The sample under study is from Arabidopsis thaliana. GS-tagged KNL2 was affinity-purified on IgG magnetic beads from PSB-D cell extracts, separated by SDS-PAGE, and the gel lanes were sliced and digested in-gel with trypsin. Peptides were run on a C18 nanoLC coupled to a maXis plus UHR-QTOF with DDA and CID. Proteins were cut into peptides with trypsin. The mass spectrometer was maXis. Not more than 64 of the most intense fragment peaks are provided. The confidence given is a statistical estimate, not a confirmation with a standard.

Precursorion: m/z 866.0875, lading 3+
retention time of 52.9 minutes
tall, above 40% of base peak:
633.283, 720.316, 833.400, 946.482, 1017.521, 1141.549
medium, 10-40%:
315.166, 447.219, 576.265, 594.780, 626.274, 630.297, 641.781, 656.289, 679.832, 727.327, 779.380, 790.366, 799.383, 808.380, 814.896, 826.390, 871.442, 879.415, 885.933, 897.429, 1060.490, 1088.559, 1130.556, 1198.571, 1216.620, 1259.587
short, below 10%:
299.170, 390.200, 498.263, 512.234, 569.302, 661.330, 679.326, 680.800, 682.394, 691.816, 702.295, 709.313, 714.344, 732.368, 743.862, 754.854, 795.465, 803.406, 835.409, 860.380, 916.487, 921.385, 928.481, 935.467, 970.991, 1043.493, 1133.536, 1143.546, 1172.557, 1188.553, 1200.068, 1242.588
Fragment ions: no assignments
What it could be: no reliable match